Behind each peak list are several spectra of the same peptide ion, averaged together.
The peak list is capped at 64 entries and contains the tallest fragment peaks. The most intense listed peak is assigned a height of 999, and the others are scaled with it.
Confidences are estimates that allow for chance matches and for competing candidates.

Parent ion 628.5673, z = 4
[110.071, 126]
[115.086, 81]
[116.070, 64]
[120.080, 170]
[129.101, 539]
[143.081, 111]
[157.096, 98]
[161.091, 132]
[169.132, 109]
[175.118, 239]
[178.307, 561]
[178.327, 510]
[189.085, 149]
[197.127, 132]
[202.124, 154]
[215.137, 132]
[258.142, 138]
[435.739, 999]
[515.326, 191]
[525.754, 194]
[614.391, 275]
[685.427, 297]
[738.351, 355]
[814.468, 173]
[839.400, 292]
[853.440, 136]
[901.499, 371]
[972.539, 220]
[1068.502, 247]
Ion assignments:
  175.12 y1 +R
  515.33 y4 +NLL
  614.39 y5 +V
  685.43 y6 +A
  814.47 y7 +E
  901.50 y8 +S
  972.54 y9 +A
  157.10 b2 +GV
  258.14 b3 +T
  129.10 a2
  115.09 internal AA-CO
  143.08 internal AA
  169.13 internal PV-CO
  197.13 internal PV
  110.07 imm H
  120.08 imm F
Match: GVTPVHFDSAN[Deamidated]DGVAAASEAVNLLR
Reliability: 0.90
Modified residues: deamidation on N11 | Elemental formula: C108H171N31O38 | Monoisotopic mass: 2510.2401 Da | Bonds covered: 9 of 24 | Protein: Pyruvate kinase II (pykA, P21599) | Protein positions: 422-446 | Species: Escherichia coli

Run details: Source organism: Escherichia coli. Fragmentation was done with HCD.